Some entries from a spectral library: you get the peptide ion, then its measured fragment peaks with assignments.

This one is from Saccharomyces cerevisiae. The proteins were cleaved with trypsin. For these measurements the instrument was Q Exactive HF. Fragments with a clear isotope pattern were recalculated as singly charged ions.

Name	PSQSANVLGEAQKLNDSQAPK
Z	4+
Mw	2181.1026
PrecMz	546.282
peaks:
• 157.134 → 5
• 159.077 → 7 (internal SA)
• 171.113 → 5 (internal LG)
• 175.119 → 5
• 187.072 → 23 (internal GE)
• 200.103 → 15 (internal AQ)
• 226.155 → 12 (y(2)-H2O)
• 239.151 → 5
• 240.135 → 9
• 244.166 → 63 (y(2))
• 258.109 → 14 (internal GEA)
• 260.197 → 8
• 262.105 → 6
• 263.089 → 30
• 295.142 → 9 (b(3)-H2O)
• 307.115 → 38
• 313.151 → 17 (b(3))
• 315.202 → 15 (y(3))
• 319.116 → 10
• 332.141 → 5
• 335.110 → 5
• 370.709 → 5
• 373.223 → 5
• 382.170 → 6 (b(4)-H2O)
• 386.166 → 8 (internal GEAQ)
• 400.181 → 17 (b(4))
• 425.150 → 4
• 453.210 → 9 (b(5)-H2O)
• 471.217 → 11 (b(5))
• 530.293 → 40 (y(5))
• 550.227 → 6
• 551.212 → 5
• 567.251 → 10 (b(6)-H2O)
• 568.237 → 33 (b(6)-NH3)
• 585.262 → 100 (b(6))
• 609.330 → 5
• 627.342 → 15
• 639.311 → 8
• 645.319 → 28 (y(6))
• 649.297 → 4
• 656.334 → 15 (y(12)-NH3 2+)
• 664.845 → 5 (y(12) 2+)
• 665.359 → 8
• 666.328 → 10
• 667.305 → 20 (b(7)-NH3)
• 684.332 → 93 (b(7))
• 684.848 → 7 (y(13)-NH3 2+)
• 740.413 → 15
• 746.925 → 5
• 757.383 → 5
• 759.363 → 42 (y(7))
• 795.455 → 5
• 797.443 → 10
• 799.435 → 5 (y(15) 2+)
• 856.415 → 7
• 872.446 → 51 (y(8))
• 1000.540 → 36 (y(9))
• 1092.606 → 21
• 1111.573 → 8 (y(10)-NH3)
• 1142.541 → 12
• 1199.636 → 26 (y(11))
• 1385.701 → 89 (y(13))
• 1481.774 → 12
• 1498.786 → 19 (y(14))
Chance of being right: 0.99